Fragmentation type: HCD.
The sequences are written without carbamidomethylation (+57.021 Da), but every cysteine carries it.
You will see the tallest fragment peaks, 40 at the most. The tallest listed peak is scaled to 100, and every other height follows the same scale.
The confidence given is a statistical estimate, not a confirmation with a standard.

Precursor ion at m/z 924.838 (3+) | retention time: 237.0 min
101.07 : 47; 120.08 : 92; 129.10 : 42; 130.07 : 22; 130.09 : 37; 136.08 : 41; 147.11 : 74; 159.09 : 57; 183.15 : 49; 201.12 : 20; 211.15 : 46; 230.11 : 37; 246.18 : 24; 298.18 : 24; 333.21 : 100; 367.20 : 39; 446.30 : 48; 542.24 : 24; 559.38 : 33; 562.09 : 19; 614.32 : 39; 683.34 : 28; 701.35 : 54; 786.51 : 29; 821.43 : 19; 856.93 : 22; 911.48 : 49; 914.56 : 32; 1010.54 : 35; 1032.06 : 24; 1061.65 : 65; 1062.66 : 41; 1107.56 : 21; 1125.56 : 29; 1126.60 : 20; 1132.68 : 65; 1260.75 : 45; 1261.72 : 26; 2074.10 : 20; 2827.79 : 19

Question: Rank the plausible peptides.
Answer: PLSSTQSPLVDSATQQAFQNLLLSVK
Conf.: secure
Alternative assignments: nothing close

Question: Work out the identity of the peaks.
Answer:
* 147.11 = y1
* 246.18 = y2
* 333.21 = y3
* 446.30 = y4
* 559.38 = y5
* 786.51 = y7
* 914.56 = y8
* 1061.65 = y9
* 1132.68 = y10
* 1260.75 = y11
* 211.15 = b2
* 298.18 = b3
* 614.32 = b6
* 701.35 = b7
* 911.48 = b9
* 1010.54 = b10
* 129.10 = y1-18
* 130.09 = y1-17
* 367.20 = b4-18
* 683.34 = b7-18
* 1107.56 = b11-18
* 183.15 = a2
* 201.12 = internal-LS
* 230.11 = internal-TQ
* 101.07 = imm(Q)
* 120.08 = imm(F)

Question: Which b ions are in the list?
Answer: b2, b3, b6, b7, b9 and b10.

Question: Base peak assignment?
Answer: The peak at m/z 333.21 is assigned to y3, which represents the last 3 residues (SVK), charge 1+.

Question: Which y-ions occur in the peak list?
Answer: y1, y2, y3, y4, y5, y7, y8, y9, y10 and y11.

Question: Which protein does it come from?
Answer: Epiplakin (EPPK1, P58107), residues 797 to 822.